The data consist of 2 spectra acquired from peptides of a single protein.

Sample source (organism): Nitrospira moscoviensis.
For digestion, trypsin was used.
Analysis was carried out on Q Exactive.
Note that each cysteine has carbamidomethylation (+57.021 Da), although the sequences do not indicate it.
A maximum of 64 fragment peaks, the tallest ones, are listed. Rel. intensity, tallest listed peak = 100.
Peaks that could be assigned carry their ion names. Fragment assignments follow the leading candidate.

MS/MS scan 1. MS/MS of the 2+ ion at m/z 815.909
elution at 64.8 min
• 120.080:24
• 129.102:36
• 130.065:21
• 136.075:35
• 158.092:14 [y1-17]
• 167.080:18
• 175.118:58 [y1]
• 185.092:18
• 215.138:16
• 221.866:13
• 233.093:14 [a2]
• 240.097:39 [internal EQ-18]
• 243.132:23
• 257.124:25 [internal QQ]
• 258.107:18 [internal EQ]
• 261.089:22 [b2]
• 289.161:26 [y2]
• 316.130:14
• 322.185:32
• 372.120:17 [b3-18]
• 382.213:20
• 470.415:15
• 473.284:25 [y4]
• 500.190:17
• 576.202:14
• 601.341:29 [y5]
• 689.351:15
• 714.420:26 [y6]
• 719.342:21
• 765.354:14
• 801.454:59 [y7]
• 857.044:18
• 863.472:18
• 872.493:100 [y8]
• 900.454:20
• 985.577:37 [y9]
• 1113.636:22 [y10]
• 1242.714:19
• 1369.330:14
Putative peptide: EMEQQIASLQALNR (prob. 99%)

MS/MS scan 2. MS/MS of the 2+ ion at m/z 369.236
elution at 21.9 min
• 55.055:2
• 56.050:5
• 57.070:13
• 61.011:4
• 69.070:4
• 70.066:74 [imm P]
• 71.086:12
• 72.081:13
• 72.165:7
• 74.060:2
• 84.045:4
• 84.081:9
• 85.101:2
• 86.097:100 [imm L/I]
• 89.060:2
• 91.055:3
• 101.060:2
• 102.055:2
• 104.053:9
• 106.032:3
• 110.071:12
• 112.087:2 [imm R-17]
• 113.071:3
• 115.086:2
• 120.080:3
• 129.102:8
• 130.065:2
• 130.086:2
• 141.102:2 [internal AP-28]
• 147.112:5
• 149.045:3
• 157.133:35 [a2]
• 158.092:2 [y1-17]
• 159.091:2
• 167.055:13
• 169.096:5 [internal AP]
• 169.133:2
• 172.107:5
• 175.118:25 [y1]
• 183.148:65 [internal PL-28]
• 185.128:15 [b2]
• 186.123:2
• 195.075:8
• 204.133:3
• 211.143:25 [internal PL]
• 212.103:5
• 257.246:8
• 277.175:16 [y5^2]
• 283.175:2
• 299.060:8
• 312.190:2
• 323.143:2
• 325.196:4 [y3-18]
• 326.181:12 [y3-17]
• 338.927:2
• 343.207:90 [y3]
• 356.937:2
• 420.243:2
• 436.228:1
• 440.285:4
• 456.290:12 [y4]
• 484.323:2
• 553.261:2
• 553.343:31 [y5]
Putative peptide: LAPLPAR (prob. 95%)

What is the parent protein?
Uncharacterized protein (NITMOv2_2039, A0A0K2GBX7).

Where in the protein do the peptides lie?
EMEQQIASLQALNR (47-60), LAPLPAR (138-144).

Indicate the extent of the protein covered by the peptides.
Residues covered: 21; residues in the protein: 229; coverage: 9%.